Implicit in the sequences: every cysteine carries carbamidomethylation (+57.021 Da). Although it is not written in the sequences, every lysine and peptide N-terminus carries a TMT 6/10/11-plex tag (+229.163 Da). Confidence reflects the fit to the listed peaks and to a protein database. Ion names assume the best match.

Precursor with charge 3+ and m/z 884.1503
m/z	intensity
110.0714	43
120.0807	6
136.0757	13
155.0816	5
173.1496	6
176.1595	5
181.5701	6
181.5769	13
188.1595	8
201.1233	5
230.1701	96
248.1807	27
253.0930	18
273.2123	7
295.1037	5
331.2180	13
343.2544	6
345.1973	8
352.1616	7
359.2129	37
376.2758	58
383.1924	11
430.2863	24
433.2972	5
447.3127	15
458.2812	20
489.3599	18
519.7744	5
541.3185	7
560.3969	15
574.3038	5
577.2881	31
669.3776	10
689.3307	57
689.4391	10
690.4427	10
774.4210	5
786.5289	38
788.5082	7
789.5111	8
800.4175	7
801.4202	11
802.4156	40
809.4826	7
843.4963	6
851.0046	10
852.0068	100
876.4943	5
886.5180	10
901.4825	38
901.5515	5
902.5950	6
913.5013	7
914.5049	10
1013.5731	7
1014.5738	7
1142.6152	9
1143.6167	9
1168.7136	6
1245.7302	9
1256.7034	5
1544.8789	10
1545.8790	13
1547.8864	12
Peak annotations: 376.2758 y1 | 489.3599 y2 | 786.5289 y5 | 901.5515 y6 | 1168.7136 y9 | 345.1973 b1 | 574.3038 b3 | 689.3307 b4 | 802.4156 b5 | 901.4825 b6 | 519.7744 b7^2 | 577.2881 b8^2 | 774.4210 a5 | 352.1616 int(VHD) | 383.1924 int(PGID) | 110.0714 Imm-H | 230.1701 intact tag
Peptide matches: {"DTQDIVHDLESPGIDPSIIK": "almost certain"}
Bonds covered: 12 of 19
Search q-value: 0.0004
Source protein: Microtubule-actin cross-linking factor 1, isoforms 6/7 (Macf1, Q69ZZ9)
Position in protein: 1941-1960
Protein's organism: Mus musculus
Precursor neutral mass: 2649.429 Da

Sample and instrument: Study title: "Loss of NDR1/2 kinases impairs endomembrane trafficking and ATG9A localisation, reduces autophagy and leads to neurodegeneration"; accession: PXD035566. In terms of species, the sample is from Mus musculus. The sample was digested using trypsin. Fragmentation by HCD; spectra measured on Orbitrap Eclipse.